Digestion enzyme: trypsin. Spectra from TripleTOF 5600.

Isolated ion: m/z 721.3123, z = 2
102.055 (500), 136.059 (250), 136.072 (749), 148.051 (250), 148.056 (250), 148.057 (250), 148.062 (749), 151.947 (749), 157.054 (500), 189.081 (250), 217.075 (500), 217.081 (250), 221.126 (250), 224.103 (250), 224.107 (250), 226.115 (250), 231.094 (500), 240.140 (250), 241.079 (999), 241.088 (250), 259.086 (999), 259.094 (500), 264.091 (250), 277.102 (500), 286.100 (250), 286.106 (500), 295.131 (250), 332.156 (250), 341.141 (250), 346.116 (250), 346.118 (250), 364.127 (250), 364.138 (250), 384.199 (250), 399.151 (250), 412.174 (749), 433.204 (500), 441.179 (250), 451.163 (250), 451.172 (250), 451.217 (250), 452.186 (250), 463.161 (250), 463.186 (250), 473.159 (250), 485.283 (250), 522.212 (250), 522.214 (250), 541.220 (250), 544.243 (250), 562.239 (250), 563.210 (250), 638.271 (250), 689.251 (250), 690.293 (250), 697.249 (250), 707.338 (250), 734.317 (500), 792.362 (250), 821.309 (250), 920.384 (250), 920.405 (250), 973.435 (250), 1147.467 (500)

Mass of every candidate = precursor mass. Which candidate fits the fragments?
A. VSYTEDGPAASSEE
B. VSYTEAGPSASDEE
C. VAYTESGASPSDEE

It's A: VSYTEDGPAASSEE. In terms of matched b and y ions, the counts are 8 for A, 3 for B and 2 for C.

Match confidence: confident
Fragment assignments:
  102.055 imm(E)
  148.062 y1
  259.094 y2-H2O
  277.102 y2
  332.156 b3-H2O
  346.118 y3-H2O
  364.138 y3
  399.151 int. EDGP
  433.204 b4-H2O
  451.163 y4
  451.217 b4
  522.212 y5
  690.293 y7
  920.405 b9
  973.435 b10-H2O
  1147.467 b12-H2O